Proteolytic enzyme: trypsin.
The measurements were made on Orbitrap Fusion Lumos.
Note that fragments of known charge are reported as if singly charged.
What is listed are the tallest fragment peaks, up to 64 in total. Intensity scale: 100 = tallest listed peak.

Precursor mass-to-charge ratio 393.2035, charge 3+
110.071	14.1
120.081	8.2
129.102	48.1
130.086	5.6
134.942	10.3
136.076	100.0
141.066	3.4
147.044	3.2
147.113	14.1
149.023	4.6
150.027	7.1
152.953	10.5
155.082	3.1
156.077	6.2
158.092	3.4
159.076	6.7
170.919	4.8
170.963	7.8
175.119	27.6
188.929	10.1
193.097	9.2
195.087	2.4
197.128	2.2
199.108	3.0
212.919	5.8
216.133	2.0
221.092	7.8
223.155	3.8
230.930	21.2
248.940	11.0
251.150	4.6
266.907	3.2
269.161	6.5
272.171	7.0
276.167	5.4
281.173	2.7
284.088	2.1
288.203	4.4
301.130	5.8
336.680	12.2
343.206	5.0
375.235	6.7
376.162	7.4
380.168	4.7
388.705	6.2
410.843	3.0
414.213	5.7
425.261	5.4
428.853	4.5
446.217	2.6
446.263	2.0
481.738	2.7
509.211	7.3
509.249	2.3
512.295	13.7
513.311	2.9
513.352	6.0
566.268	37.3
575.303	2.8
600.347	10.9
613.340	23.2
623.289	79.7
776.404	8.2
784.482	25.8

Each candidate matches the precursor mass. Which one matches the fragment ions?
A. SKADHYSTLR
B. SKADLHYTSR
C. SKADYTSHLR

SKADYTSHLR (C).

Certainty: 99%
Fragment matches: 110.071 [H immonium], 136.076 [Y immonium], 158.092 [y1-NH3], 175.119 [y1], 199.108 [b2-NH3], 216.133 [b2], 269.161 [b3-H2O], 288.203 [y2], 388.705 [y6(2+)], 425.261 [y3], 446.217 [y7(2+)], 481.738 [y8(2+)], 512.295 [y4], 613.340 [y5], 776.404 [y6]